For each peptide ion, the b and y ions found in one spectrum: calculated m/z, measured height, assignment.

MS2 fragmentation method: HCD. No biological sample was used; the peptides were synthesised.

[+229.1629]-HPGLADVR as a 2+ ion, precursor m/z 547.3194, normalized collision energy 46
820.451 [3%] b6
727.410 [19%] y7
705.424 [2%] b5
634.387 [3%] b4
630.357 [2%] y6
521.303 [5%] b3
410.729 [3%] b6++
389.214 [2%] y3
367.229 [33%] b1
274.187 [100%] y2
175.119 [51%] y1

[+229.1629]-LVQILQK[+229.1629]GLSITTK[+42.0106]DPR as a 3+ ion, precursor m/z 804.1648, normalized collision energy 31
1070.161 [90%] b15++
1034.620 [4%] y16++
1012.648 [1%] b14++
985.086 [4%] y15++
927.595 [2%] b13++
921.057 [2%] y14++
877.071 [4%] b12++
864.514 [2%] y13++
826.547 [5%] b11++
807.972 [2%] y12++
796.549 [3%] b5
770.005 [6%] b10++
759.400 [2%] y6
743.943 [2%] y11++
726.489 [4%] b9++
683.465 [4%] b4
669.947 [3%] b8++
641.437 [7%] b7++
570.381 [4%] b3
442.323 [4%] b2
343.254 [4%] b1
272.172 [100%] y2
175.119 [5%] y1

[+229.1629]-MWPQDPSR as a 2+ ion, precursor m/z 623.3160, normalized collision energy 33
887.428 [48%] b5
885.421 [5%] y7
772.401 [2%] b4
699.342 [7%] y6
547.290 [20%] b2
361.211 [19%] b1
359.204 [100%] y3
175.119 [11%] y1

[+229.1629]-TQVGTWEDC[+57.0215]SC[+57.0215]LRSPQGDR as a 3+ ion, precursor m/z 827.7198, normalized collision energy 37
1154.020 [18%] b18++
1146.563 [25%] b8
1075.971 [6%] y18++
1067.996 [7%] b16++
1031.536 [6%] b7
1011.941 [10%] y17++
962.407 [14%] y16++
955.440 [3%] b14++
911.924 [8%] b13++
902.493 [9%] b6
883.373 [4%] y14++
790.333 [3%] y13++
725.812 [17%] y12++
716.414 [37%] b5
668.298 [100%] y11++
659.311 [35%] y6
615.366 [18%] b4
588.283 [5%] y10++
572.279 [25%] y5
558.345 [23%] b3
544.767 [3%] y9++
475.226 [2%] y4
464.752 [4%] y8++
459.276 [41%] b2
408.210 [3%] y7++
347.167 [11%] y3
331.218 [23%] b1
290.146 [3%] y2
286.643 [3%] y5++
175.119 [89%] y1

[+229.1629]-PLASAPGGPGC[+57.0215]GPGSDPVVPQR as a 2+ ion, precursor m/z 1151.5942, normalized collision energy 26
1902.958 [4%] b19
1791.844 [2%] y19
1704.821 [2%] b17
1633.775 [14%] y17
1607.769 [26%] b16
1536.722 [1%] y16
1479.701 [1%] y15
1422.679 [2%] y14
1268.605 [1%] y12
1251.635 [2%] b12
1194.614 [3%] b11
1108.575 [3%] y11
1051.553 [2%] y10
1034.583 [1%] b10
880.509 [7%] b8
852.910 [1%] y18++
823.488 [3%] b7
817.391 [4%] y17++
810.447 [2%] y7
766.466 [2%] b6
695.420 [100%] y6
669.413 [47%] b5
598.376 [14%] b4
511.344 [14%] b3
499.299 [4%] y4
440.307 [8%] b2
400.230 [31%] y3
175.119 [3%] y1

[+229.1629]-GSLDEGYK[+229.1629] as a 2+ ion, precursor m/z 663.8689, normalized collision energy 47
951.462 [4%] b7
840.430 [6%] y5
788.399 [19%] b6
731.377 [17%] b5
725.403 [21%] y4
602.335 [100%] b4
596.361 [24%] y3
539.339 [14%] y2
487.308 [20%] b3
376.276 [70%] y1
374.224 [67%] b2
287.192 [37%] b1

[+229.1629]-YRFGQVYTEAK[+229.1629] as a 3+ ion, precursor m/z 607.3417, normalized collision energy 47
980.552 [8%] b6
939.535 [3%] y6
881.483 [24%] b5
840.466 [16%] y5
753.424 [46%] b4
687.356 [5%] b9++
677.403 [42%] y4
622.835 [4%] b8++
576.355 [44%] y3
572.311 [11%] b7++
549.335 [9%] b2
490.779 [20%] b6++
447.313 [100%] y2
441.245 [54%] b5++
393.234 [34%] b1
377.216 [15%] b4++
376.276 [94%] y1
275.171 [29%] b2++
224.160 [3%] y2++

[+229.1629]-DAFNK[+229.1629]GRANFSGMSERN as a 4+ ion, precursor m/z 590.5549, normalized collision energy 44
1112.479 [4%] y10
927.399 [12%] y8
862.468 [11%] b12++
780.331 [18%] y7
716.907 [2%] b9++
693.298 [19%] y6
691.019 [7%] b15+++
677.346 [16%] b4
672.341 [5%] y16+++
659.885 [3%] b8++
648.662 [4%] y15+++
648.005 [4%] b14+++
636.277 [6%] y5
618.994 [8%] b13+++
575.314 [25%] b12+++
563.303 [33%] b3
556.307 [10%] b11+++
546.316 [26%] b6++
527.296 [3%] b10+++
517.805 [23%] b5++
505.237 [20%] y4
478.274 [9%] b9+++
440.259 [2%] b8+++
418.204 [6%] y3
416.580 [8%] b7+++
416.234 [81%] b2
345.197 [100%] b1
289.162 [29%] y2
133.061 [29%] y1

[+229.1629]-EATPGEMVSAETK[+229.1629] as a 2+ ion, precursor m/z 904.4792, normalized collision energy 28
1449.746 [11%] y12
1432.683 [3%] b12
1378.708 [13%] y11
1331.635 [10%] b11
1277.661 [74%] y10
1202.592 [4%] b10
1180.608 [5%] y9
1131.555 [4%] b9
1123.587 [3%] y8
1044.523 [13%] b8
994.544 [15%] y7
945.455 [11%] b7
863.504 [10%] y6
814.414 [13%] b6
764.435 [24%] y5
689.858 [2%] y11++
685.372 [3%] b5
677.403 [9%] y4
639.334 [9%] y10++
606.366 [9%] y3
531.298 [100%] b3
477.323 [25%] y2
430.250 [30%] b2
376.276 [14%] y1
359.213 [24%] b1

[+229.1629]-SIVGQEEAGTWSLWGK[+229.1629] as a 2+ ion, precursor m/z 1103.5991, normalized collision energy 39
1677.843 [8%] y13
1587.822 [3%] b13
1492.763 [5%] y11
1474.738 [9%] b12
1387.706 [5%] b11
1363.721 [8%] y10
1234.678 [13%] y9
1201.626 [15%] b10
1163.641 [21%] y8
1106.620 [8%] y7
1100.578 [14%] b9
1043.557 [17%] b8
1005.572 [17%] y6
972.520 [33%] b7
843.477 [30%] b6
819.493 [32%] y5
732.461 [27%] y4
714.435 [32%] b5
619.377 [78%] y3
586.376 [28%] b4
529.355 [69%] b3
433.297 [90%] y2
430.286 [100%] b2
376.276 [37%] y1
317.202 [89%] b1

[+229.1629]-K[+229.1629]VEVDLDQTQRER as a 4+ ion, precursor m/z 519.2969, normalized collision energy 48
817.427 [3%] y6
815.539 [2%] b3
689.369 [2%] y5
630.321 [2%] y10++
629.376 [16%] b7++
588.321 [3%] y4
587.428 [4%] b1
580.786 [2%] y9++
571.863 [6%] b6++
523.273 [15%] y8++
515.321 [100%] b5++
466.731 [2%] y7++
457.807 [11%] b4++
409.217 [32%] y6++
408.273 [63%] b3++
345.188 [5%] y5++
343.752 [14%] b2++
304.162 [17%] y2
294.218 [16%] b1++
230.635 [2%] y3++
175.119 [52%] y1